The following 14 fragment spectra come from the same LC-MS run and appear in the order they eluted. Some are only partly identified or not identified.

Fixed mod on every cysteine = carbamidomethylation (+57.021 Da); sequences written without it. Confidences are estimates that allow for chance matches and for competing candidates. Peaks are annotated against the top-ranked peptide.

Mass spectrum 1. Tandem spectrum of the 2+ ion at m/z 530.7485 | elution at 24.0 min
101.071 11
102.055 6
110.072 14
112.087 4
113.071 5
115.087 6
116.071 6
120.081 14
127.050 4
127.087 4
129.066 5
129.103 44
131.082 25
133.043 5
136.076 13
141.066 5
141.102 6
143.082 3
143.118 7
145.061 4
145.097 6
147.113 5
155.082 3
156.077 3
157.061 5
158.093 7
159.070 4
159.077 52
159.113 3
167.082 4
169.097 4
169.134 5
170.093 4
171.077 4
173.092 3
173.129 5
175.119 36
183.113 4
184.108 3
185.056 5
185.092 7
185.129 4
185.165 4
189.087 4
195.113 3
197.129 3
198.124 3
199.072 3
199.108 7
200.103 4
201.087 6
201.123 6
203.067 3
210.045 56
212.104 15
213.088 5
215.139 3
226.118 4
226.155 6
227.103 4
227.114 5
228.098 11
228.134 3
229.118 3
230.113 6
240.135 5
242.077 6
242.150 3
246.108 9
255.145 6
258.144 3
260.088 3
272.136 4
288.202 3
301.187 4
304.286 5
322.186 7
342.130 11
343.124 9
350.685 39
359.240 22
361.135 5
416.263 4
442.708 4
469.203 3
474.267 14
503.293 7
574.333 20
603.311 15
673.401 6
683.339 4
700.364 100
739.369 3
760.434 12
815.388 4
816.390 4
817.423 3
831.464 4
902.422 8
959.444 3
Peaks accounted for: y1 = 175.119, y2 = 288.202, y3 = 359.240, y4 = 474.267, y5 = 603.311, y6 = 700.364, y6^2+ = 350.685, y7 = 815.388, y8 = 902.422, y9 = 959.444, b2 = 159.077, b3 = 246.108, b4 = 361.135, y1-17 = 158.093, y6-17 = 683.339, y8-18^2+ = 442.708, b2-18 = 141.066, b3-18 = 228.098, b4-18 = 343.124, a2 = 131.082, int. GS-18 = 127.050, int. GS = 145.061, int. SD-18 = 185.056, int. DP-28 = 185.092, int. AL = 185.129, int. PE-28 = 199.108, int. SD = 203.067, int. DP = 213.088, int. PE = 227.103, int. GSD-18 = 242.077, int. GSD = 260.088, int. DPE = 342.130, immonium E = 102.055, immonium R-17 = 112.087, y7 iso1 = 816.390
Peptide candidates: {"TGSDPEDALR": "99%"}
Chemical formula: C42H69N13O19
Monoisotopic mass: 1059.4833 Da
Backbone bonds with an ion: 9 of 9
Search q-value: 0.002

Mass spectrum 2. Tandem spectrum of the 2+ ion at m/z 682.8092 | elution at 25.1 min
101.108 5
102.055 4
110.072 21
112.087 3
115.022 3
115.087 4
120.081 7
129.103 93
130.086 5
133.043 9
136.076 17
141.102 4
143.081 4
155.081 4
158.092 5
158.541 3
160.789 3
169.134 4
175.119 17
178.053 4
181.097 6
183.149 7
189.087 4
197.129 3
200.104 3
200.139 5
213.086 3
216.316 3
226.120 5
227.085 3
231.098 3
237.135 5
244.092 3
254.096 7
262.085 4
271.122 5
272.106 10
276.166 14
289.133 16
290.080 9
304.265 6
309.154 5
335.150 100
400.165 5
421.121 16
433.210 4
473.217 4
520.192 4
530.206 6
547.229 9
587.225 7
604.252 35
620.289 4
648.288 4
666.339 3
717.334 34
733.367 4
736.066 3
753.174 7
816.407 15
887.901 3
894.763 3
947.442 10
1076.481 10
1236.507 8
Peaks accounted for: y1 = 175.119, y2 = 335.150, y4 = 547.229, y5 = 604.252, y6 = 717.334, y7 = 816.407, y8 = 947.442, y9 = 1076.481, y10 = 1236.507, b2 = 289.133, b5 = 648.288, y1-17 = 158.092, y4-17 = 530.206, y5-17 = 587.225, b2-18 = 271.122, b2-17 = 272.106, b3-18 = 400.165, a1 = 101.108, a5 = 620.289, int. GP = 155.081, int. PD = 213.086, int. CE-28 = 262.085, int. CE = 290.080, int. CEM = 421.121, int. CEMV = 520.192, immonium E = 102.055, immonium R-17 = 112.087, immonium C(cam) = 133.043
Peptide candidates: {"KCEMVLGPDCR": "99%"}
Chemical formula: C54H93N17O18S3
Monoisotopic mass: 1363.6047 Da
Backbone bonds with an ion: 9 of 10
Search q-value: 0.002

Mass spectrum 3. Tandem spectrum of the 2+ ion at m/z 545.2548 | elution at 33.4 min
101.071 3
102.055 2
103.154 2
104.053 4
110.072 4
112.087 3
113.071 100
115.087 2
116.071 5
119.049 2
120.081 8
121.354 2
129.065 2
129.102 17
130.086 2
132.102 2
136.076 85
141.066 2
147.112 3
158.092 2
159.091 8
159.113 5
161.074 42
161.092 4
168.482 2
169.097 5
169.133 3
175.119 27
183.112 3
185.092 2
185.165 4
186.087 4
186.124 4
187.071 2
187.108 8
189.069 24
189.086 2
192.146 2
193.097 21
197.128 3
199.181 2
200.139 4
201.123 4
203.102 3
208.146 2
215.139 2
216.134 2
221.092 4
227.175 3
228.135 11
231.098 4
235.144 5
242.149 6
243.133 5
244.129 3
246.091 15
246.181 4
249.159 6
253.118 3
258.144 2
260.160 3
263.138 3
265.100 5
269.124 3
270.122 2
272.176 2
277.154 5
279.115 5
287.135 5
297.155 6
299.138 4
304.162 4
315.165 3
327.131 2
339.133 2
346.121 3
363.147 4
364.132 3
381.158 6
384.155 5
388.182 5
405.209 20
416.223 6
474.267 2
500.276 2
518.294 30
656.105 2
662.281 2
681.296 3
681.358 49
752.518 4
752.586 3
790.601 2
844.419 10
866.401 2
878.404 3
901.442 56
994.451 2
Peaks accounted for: y1 = 175.119, y2 = 304.162, y3 = 405.209, y4 = 518.294, y5 = 681.358, y6 = 844.419, y7 = 901.442, b2 = 189.069, b3 = 246.091, y1-17 = 158.092, y2-17 = 287.135, y3-17 = 388.182, a2 = 161.074, int. GY-28 = 193.097, int. LT-18 = 197.128, int. TE-28 = 203.102, int. LT = 215.139, int. GY = 221.092, int. TE = 231.098, int. YL-28 = 249.159, int. YL = 277.154, int. GYY = 384.155, immonium E = 102.055, immonium M = 104.053, immonium R-17 = 112.087, immonium Y = 136.076
Peptide candidates: {"GMGYYLTER": "99%"}
Chemical formula: C48H72N12O15S
Monoisotopic mass: 1088.4961 Da
Backbone bonds with an ion: 7 of 8
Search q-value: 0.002

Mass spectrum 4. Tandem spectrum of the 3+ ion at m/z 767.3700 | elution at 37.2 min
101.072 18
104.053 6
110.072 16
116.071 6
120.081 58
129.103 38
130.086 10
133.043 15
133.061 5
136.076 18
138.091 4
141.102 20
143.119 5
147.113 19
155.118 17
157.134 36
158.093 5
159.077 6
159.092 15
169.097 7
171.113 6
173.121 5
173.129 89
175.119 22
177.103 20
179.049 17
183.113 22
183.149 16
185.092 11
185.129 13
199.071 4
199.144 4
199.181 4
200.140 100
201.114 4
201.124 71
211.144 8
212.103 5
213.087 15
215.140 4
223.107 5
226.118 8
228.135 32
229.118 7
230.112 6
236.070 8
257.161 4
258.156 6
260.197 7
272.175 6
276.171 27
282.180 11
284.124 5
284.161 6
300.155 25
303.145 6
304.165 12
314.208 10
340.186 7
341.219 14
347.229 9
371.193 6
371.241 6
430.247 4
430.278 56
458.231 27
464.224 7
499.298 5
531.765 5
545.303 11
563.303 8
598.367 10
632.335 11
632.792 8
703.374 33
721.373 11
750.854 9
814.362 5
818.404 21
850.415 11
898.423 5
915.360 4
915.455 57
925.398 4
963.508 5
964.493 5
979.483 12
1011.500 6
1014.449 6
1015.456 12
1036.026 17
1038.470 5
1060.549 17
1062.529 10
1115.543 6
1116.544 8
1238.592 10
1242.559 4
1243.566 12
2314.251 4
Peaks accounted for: y1 = 175.119, y4 = 430.278, y5 = 545.303, y6 = 632.335, y7 = 703.374, y8 = 818.404, y9 = 915.455, y9^2+ = 458.231, y10 = 1062.529, y10^2+ = 531.765, b2 = 201.124, b3 = 314.208, b11 = 1238.592, y1-17 = 158.093, y2-17 = 257.161, y9-17 = 898.423, b2-18 = 183.113, a2 = 173.129, int. PDA = 284.124, int. N[Deamidated]GVV = 371.193, immonium Q = 101.072, immonium H = 110.072, immonium F = 120.081, immonium W = 159.092
Peptide candidates: {"TVIWGNHSNTQFPDASN[Deamidated]GVVR": "99%"}
Chemical formula: C100H150N30O33
Monoisotopic mass: 2299.0982 Da
Backbone bonds with an ion: 10 of 20
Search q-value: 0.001

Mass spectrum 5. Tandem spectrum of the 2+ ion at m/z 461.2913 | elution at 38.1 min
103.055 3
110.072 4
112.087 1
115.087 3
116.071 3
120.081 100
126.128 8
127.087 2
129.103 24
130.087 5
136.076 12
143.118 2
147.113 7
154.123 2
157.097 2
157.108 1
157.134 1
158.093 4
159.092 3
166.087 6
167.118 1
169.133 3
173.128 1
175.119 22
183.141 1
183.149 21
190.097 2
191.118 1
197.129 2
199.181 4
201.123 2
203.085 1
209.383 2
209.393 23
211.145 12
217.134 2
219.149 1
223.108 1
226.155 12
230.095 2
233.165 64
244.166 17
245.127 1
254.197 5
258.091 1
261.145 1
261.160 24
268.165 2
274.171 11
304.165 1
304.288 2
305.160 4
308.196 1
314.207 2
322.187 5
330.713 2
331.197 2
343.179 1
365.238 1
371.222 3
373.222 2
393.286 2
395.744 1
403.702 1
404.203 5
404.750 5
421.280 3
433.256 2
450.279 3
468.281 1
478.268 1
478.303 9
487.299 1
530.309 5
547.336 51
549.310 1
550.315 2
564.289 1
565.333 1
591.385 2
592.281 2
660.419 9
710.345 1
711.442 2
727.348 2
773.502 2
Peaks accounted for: y1 = 175.119, y2 = 322.187, y3 = 450.279, y4 = 547.336, y4^2+ = 274.171, y5 = 660.419, y5^2+ = 330.713, y6 = 773.502, b2 = 261.160, y1-18 = 157.108, y1-17 = 158.093, y2-17 = 305.160, y3-17 = 433.256, y4-17 = 530.309, a2 = 233.165, int. IP-28 = 183.149, int. IP = 211.145, int. PK = 226.155, int. PKF = 373.222, immonium R-17 = 112.087, immonium F = 120.081
Peptide candidates: {"FLIPKFR as its M+1 isotope": "99%"}
Chemical formula: C47H73N11O8
Monoisotopic mass: 919.5644 Da
Backbone bonds with an ion: 6 of 6
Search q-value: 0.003

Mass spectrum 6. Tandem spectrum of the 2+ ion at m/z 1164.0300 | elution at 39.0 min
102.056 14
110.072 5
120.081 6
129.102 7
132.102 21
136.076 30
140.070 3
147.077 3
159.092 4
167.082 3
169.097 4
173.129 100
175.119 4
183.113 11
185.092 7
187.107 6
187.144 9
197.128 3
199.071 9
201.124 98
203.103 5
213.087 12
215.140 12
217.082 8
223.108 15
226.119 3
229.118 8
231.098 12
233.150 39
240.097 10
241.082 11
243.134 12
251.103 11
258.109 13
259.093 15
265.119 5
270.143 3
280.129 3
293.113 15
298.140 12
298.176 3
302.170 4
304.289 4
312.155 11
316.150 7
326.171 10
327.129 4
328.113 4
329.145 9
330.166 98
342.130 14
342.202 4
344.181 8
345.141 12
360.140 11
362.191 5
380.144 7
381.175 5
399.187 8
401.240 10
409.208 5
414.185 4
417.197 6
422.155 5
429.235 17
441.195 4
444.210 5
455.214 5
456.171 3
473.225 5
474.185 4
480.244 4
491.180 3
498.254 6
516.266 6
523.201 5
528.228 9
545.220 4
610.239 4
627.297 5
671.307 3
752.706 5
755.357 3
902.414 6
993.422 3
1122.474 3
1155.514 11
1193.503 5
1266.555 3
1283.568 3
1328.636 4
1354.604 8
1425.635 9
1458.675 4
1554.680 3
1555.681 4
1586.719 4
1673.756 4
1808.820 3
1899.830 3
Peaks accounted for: y1 = 132.102, y2 = 233.150, y3 = 362.191, y9 = 1155.514, y10 = 1283.568, y11 = 1354.604, y12 = 1425.635, y13 = 1554.680, b2 = 201.124, b3 = 330.166, b4 = 429.235, b5 = 516.266, b8 = 902.414, b12 = 1328.636, b14 = 1586.719, b15 = 1673.756, y2-18 = 215.140, y3-18 = 344.181, y4-18 = 473.225, y10-17 = 1266.555, b2-18 = 183.113, b3-18 = 312.155, b5-18 = 498.254, b6-18 = 627.297, b7-18 = 755.357, a2 = 173.129, a3 = 302.170, a4 = 401.240, int. VS-18 = 169.097, int. VS = 187.107, int. SE-18 = 199.071, int. ET-28 = 203.103, int. ET-18 = 213.087, int. SE = 217.082, int. SY-28 = 223.108, int. EV = 229.118, int. ET = 231.098, int. EQ-18 = 240.097, int. EE-18 = 241.082, int. LE = 243.134, int. SY = 251.103, int. EQ = 258.109, int. EE = 259.093, int. YE-28 = 265.119, int. YE = 293.113, int. EVS-18 = 298.140, int. EVS = 316.150, int. SEQ-18 = 327.129, int. QEA = 329.145, int. EET-18 = 342.130, int. LEV = 342.202, int. SEQ = 345.141, int. EET = 360.140, int. ESY = 380.144, int. YEE = 422.155, int. VSEQ = 444.210, int. SEQE = 474.185, int. YEET = 523.201, immonium E = 102.056, immonium Y = 136.076, y13 iso1 = 1555.681
Peptide candidates: {"SLEVSEQEAAQREESYEETI": "99%"}
Chemical formula: C96H151N25O42
Monoisotopic mass: 2326.0448 Da
Backbone bonds with an ion: 15 of 19
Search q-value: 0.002

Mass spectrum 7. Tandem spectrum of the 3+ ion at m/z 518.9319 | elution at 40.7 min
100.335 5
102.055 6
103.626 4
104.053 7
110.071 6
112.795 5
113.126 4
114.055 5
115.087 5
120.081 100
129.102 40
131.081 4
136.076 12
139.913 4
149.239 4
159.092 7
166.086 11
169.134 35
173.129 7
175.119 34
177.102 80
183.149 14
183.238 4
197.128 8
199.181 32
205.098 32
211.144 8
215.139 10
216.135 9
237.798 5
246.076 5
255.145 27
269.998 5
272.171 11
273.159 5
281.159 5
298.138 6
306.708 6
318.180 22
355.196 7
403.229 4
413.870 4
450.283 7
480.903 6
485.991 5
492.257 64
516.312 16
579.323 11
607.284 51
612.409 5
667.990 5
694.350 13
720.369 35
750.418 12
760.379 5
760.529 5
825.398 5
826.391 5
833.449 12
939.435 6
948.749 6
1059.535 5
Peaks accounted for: y1 = 175.119, y3 = 450.283, y4 = 579.323, y5 = 694.350, y6 = 825.398, y7 = 939.435, y12^3+ = 480.903, b2 = 211.144, y4-18^2+ = 281.159, a2 = 183.149, int. PVGT = 355.196, immonium E = 102.055, immonium M = 104.053, immonium F = 120.081
Peptide candidates: {"LPVGTFNMDEFKR as its M+1 isotope": "95%"}
Chemical formula: C70H108N18O20S
Monoisotopic mass: 1552.7708 Da
Backbone bonds with an ion: 8 of 12
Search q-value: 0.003

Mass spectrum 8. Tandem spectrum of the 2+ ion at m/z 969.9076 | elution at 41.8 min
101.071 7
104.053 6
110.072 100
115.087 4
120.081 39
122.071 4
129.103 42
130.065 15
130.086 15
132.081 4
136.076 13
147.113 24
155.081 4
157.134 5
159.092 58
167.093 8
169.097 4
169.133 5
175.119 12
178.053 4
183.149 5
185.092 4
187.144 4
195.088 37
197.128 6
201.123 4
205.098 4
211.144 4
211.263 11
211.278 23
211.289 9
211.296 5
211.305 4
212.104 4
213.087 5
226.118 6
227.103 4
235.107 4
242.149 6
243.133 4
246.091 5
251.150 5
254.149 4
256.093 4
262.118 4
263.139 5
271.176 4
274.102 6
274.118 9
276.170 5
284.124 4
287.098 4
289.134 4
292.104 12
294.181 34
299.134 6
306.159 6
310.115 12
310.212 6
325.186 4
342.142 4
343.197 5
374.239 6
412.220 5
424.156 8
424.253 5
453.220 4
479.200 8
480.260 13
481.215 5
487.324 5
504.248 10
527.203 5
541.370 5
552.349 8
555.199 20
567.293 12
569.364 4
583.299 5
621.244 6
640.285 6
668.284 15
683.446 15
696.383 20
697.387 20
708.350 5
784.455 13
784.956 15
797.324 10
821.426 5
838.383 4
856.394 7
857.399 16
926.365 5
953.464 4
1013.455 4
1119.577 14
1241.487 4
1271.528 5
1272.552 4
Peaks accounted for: y1 = 147.113, y2 = 294.181, y3 = 480.260, y4 = 567.293, y8 = 1013.455, y10 = 1271.528, b2 = 195.088, b3 = 310.115, b4 = 424.156, b5 = 555.199, b6 = 668.284, b7 = 797.324, b8 = 926.365, b11 = 1241.487, b11^2+ = 621.244, y1-18 = 129.103, y1-17 = 130.086, y2-18 = 276.170, b3-18 = 292.104, a2 = 167.093, a5 = 527.203, a6 = 640.285, int. IE = 243.133, int. NM = 246.091, int. SW = 274.118, int. GDN = 287.098, immonium M = 104.053, immonium H = 110.072, immonium F = 120.081, immonium W = 159.092
Peptide candidates: {"HGDNMIEESNNMSWFK": "99%"}
Chemical formula: C82H119N23O28S2
Monoisotopic mass: 1937.8036 Da
Backbone bonds with an ion: 12 of 15
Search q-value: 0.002

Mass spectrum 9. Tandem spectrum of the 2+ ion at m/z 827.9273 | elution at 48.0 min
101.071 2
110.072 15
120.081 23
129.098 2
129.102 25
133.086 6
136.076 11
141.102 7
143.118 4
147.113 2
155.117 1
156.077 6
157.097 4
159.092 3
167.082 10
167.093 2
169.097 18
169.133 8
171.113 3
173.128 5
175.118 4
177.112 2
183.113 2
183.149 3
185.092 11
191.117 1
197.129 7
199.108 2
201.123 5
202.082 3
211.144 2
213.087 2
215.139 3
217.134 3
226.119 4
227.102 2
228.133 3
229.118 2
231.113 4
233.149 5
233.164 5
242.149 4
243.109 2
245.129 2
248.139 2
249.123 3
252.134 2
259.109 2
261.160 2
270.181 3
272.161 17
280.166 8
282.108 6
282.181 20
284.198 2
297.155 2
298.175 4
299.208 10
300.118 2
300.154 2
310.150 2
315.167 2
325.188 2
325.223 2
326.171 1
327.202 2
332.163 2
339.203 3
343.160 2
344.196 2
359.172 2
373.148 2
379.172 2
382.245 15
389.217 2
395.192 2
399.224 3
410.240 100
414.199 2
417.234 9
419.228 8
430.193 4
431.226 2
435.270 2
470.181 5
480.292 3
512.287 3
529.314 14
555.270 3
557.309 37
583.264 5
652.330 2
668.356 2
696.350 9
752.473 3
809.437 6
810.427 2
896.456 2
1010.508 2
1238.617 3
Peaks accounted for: y2 = 233.149, y4 = 417.234, b3 = 310.150, b4 = 470.181, b5 = 583.264, b6 = 696.350, b7 = 809.437, b8 = 896.456, b9 = 1010.508, b11 = 1238.617, y2-18 = 215.139, y4-18 = 399.224, a5 = 555.270, a6 = 668.356, immonium H = 110.072
Peptide candidates: {"ATHCLLLSNLDPSIT": "90%"}
Chemical formula: C71H119N19O24S
Monoisotopic mass: 1653.8396 Da
Backbone bonds with an ion: 9 of 14
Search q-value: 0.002

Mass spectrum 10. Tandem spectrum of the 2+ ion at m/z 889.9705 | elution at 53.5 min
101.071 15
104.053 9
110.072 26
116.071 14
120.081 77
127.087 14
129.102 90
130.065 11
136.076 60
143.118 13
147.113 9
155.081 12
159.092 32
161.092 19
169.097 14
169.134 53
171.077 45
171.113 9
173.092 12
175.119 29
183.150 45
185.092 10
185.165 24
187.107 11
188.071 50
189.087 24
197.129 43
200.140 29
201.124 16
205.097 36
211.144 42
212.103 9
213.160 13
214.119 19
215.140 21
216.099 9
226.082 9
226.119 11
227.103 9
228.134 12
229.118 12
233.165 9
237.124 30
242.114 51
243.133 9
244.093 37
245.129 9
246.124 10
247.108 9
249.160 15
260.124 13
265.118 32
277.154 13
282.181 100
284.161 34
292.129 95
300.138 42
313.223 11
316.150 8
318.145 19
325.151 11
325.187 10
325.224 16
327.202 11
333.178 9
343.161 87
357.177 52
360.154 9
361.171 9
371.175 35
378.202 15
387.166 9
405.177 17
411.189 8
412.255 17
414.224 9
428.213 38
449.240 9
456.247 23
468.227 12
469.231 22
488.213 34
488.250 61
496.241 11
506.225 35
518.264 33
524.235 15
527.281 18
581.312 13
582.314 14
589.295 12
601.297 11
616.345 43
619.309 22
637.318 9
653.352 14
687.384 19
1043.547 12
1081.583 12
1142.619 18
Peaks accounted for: y1 = 205.097, y2 = 292.129, y4 = 488.250, y5 = 616.345, y6 = 687.384, y9 = 1043.547, y10 = 1142.619, b2 = 189.087, b3 = 260.124, b4 = 361.171, b5 = 524.235, b6 = 637.318, b2-18 = 171.077, b3-18 = 242.114, b4-18 = 343.161, b5-18 = 506.225, b6-18 = 619.309, a2 = 161.092, a4 = 333.178, a5 = 496.241, int. PVS = 284.161, int. LAK = 313.223, int. KPV = 325.224, int. IVN = 327.202, int. NEL = 357.177, int. TYI = 378.202, int. KPVS = 412.255, int. NELA = 428.213, int. ATYI = 449.240, int. IVNE = 456.247, immonium Y = 136.076, immonium W = 159.092
Peptide candidates: {"TSATYIVNELAKPVSW": "99%"}
Chemical formula: C82H127N19O25
Monoisotopic mass: 1777.9251 Da
Backbone bonds with an ion: 11 of 15
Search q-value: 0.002

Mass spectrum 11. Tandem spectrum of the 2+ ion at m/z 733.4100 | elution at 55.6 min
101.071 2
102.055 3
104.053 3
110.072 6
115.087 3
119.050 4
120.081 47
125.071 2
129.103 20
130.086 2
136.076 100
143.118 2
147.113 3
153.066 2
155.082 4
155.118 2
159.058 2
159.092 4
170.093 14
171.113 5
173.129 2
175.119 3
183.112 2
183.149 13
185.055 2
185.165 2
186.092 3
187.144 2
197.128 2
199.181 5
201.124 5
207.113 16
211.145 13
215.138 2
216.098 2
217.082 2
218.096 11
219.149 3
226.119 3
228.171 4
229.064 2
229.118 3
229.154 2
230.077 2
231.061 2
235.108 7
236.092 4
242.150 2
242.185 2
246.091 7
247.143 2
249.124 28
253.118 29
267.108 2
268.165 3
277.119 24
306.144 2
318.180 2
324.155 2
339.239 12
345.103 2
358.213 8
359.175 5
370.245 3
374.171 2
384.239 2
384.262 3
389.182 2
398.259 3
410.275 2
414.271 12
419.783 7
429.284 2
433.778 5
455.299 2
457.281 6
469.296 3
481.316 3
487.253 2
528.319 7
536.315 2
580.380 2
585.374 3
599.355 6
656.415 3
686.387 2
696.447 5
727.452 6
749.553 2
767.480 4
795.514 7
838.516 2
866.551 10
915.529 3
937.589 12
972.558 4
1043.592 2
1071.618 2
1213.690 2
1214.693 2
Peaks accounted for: y2 = 253.118, y3 = 324.155, b2 = 277.119, b3 = 374.171, b4 = 487.253, b8 = 972.558, b9 = 1071.618, b9^2+ = 536.315, b11 = 1213.690, y2-18 = 235.108, y3-18 = 306.144, a2 = 249.124, int. VAA = 242.150, int. FVA = 318.180, int. PLK = 339.239, int. PLF = 358.213, int. PLFV = 457.281, int. PLFVA = 528.319, int. PLFVAA = 599.355, int. PLKPLF = 696.447, immonium E = 102.055, immonium F = 120.081, immonium Y = 136.076, b11 iso1 = 1214.693
Peptide candidates: {"FEPLKPLFVAAYA": "60%"}

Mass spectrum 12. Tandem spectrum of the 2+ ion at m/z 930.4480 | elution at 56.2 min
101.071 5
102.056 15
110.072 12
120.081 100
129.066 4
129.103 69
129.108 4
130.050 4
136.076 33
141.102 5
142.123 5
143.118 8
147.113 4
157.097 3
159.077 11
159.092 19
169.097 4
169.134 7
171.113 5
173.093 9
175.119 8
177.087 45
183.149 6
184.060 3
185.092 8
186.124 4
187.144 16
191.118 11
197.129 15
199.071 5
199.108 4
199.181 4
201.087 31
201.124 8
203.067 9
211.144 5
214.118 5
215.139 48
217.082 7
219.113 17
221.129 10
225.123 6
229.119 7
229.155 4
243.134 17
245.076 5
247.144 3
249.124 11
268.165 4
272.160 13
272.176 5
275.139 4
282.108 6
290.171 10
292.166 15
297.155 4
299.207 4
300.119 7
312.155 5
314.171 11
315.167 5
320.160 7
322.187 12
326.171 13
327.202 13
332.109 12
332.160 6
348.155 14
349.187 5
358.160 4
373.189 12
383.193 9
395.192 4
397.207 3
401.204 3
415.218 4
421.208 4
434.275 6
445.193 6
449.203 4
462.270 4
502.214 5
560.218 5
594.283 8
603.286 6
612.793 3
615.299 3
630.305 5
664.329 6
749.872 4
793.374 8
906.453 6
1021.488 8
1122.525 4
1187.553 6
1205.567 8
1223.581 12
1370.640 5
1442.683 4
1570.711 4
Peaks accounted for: y2 = 177.087, y3 = 290.171, b2 = 292.166, b3 = 349.187, b4 = 462.270, b6 = 664.329, b7 = 793.374, b8 = 906.453, b9 = 1021.488, b10 = 1122.525, b11 = 1223.581, b12 = 1370.640, b14 = 1570.711, y2-18 = 159.077, y3-18 = 272.160, y4-18 = 401.204, b2-17 = 275.139, b3-17 = 332.160, b11-18 = 1205.567, b11-18^2+ = 603.286, a4 = 434.275, int. KGI = 299.207, int. AEL = 314.171, int. TFA = 320.160, int. SDE = 332.109, int. FAE = 348.155, int. DEL = 358.160, int. AELT = 415.218, int. TTFA = 421.208, int. ISDE = 445.193, int. TFAE = 449.203, immonium E = 102.056, immonium F = 120.081, immonium Y = 136.076
Peptide candidates: {"YKGISDELDTTFAELTG": "99%"}
Chemical formula: C82H126N18O31
Monoisotopic mass: 1858.8836 Da
Backbone bonds with an ion: 12 of 16
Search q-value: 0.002

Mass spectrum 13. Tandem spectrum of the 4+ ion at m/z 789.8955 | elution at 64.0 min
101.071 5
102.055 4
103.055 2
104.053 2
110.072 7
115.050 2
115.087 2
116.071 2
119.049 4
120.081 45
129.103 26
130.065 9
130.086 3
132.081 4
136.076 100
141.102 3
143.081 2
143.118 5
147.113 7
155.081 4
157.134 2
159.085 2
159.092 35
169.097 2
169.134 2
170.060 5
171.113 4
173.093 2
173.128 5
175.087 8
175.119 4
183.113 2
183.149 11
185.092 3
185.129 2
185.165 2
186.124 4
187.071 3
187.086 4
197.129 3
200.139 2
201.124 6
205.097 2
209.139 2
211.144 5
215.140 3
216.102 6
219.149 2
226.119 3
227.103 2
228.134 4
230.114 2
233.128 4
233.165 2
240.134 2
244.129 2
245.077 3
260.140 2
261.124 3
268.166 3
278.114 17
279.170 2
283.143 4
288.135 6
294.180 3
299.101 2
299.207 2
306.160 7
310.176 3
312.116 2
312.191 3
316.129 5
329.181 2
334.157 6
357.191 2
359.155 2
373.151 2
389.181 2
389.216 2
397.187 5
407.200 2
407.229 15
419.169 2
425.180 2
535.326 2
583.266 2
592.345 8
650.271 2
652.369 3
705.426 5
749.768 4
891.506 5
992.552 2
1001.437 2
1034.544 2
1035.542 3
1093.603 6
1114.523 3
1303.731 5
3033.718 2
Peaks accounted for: y1 = 147.113, y2 = 310.176, y3 = 407.229, y4 = 535.326, y4^2+ = 268.166, y5 = 592.345, y6 = 705.426, y7 = 891.506, y8 = 992.552, y9 = 1093.603, y11 = 1303.731, y11^2+ = 652.369, b2 = 115.050, b3 = 278.114, b4 = 425.180, y1-18 = 129.103, y1-17 = 130.086, y3-18 = 389.216, a4 = 397.187, int. GL-28 = 143.118, int. GL = 171.113, int. IP-28 = 183.149, int. GK = 186.124, int. EG = 187.071, int. IT-18 = 197.129, int. IP = 211.144, int. IT = 215.140, int. PY-28 = 233.128, int. DK = 244.129, int. ED = 245.077, int. TW-28 = 260.140, int. PY = 261.124, int. TW = 288.135, int. PIT-18 = 294.180, int. LGK = 299.207, int. FW-28 = 306.160, int. PIT = 312.191, int. WE = 316.129, int. FW = 334.157, int. WLG = 357.191, int. DKD = 359.155, int. WEG = 373.151, int. TTW = 389.181, immonium E = 102.055, immonium F = 120.081, immonium Y = 136.076, immonium W = 159.092
Peptide candidates: {"GGYFWEGLEDEVDKDIPITTWLGKPYK": "99%"}
Chemical formula: C149H214N32O44
Monoisotopic mass: 3155.5492 Da
Backbone bonds with an ion: 13 of 26
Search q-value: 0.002

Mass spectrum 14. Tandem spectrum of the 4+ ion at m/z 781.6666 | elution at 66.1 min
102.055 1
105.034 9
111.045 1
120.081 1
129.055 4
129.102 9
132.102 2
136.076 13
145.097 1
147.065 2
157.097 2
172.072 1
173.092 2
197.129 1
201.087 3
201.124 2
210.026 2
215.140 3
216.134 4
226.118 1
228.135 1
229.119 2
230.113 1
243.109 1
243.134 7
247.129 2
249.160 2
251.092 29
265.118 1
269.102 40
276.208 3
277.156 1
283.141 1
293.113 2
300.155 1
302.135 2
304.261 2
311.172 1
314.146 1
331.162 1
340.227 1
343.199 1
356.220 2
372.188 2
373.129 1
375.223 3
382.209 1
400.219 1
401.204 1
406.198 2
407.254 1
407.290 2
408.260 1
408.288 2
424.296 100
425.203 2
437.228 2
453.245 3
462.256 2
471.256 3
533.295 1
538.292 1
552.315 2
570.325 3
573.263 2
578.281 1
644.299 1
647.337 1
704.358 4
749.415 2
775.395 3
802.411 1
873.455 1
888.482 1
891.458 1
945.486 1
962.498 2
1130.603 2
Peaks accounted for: y1 = 132.102, y2 = 247.129, y3 = 375.223, y4 = 462.256, y5 = 533.295, y6 = 647.337, y7 = 704.358, y8 = 775.395, y9 = 888.482, y11 = 1130.603, b2 = 157.097, b3 = 228.135, b5 = 400.219, b6 = 471.256, b7 = 570.325, b10 = 891.458, b11 = 962.498, y2-18 = 229.119, b4-18 = 311.172, b5-18 = 382.209, b6-18 = 453.245, b7-18 = 552.315, b9-18 = 802.411, b10-18 = 873.455, a2 = 129.102, int. GAT = 230.113, int. AGN = 243.109, int. AEV = 300.155, int. TAE = 302.135, int. AGNA = 314.146, int. SKD = 331.162, int. TAAV = 343.199, int. ILE = 356.220, int. TAEV = 401.204, int. LEY = 406.198, immonium E = 102.055, immonium Y = 136.076
Peptide candidates: {"VGATAAVYSAAILEYLTAEVLELAGNASKDL": "99%"}
Chemical formula: C140H227N33O47
Monoisotopic mass: 3122.6387 Da
Backbone bonds with an ion: 17 of 30
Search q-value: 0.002

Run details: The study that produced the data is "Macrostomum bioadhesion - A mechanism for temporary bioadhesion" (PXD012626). Species sampled: Macrostomum lignano. Sample conditions: strain: DV1. Enzymatic digestion was performed using trypsin. Data were collected with HCD fragmentation on Q Exactive.